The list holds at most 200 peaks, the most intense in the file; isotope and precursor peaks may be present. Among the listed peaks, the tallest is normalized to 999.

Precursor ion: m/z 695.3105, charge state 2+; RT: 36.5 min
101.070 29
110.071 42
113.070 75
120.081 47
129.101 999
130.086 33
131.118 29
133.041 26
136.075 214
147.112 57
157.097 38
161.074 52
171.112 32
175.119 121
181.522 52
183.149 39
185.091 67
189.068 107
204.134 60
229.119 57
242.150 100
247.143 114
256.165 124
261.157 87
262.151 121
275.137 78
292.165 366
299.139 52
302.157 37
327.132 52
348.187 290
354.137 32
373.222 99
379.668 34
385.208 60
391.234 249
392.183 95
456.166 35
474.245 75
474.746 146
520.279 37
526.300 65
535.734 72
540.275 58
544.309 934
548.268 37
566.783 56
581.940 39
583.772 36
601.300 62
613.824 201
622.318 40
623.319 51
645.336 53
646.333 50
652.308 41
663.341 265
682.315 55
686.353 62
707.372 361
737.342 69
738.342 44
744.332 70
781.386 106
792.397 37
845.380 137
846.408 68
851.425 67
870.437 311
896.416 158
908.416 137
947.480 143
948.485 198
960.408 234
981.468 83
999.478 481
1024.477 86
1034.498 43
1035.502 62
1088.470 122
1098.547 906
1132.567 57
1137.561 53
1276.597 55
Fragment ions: 175.119 y1 +R, 540.275 y4 +TYT, 744.332 y6 +GM[Oxidation], 845.380 y7 +T, 960.408 y8 +D, 1088.470 y9 +Q, 189.068 b2 +GM, 781.386 y7-CH4SO, 535.734 y9-H2O(2+), 161.074 a2, 101.070 Q immonium, 136.075 Y immonium
Putative IDs:
* GMLQDTGM[Oxidation]TYTR (very likely, 90%)
Theoretical neutral mass: 1388.6064 Da
Precursor mass error: +0.0 ppm
Backbone bonds with an ion: 7 of 11
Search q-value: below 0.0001
Source protein: Uncharacterized protein (TGME49_320030, A0A125YRH1)
Protein positions: 213-224
Protein's organism: Toxoplasma gondii
Neutral mass: 1388.606 Da

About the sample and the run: The sample was sourced from Toxoplasma gondii ME49. The protease here was trypsin. Source instrument: Orbitrap Eclipse.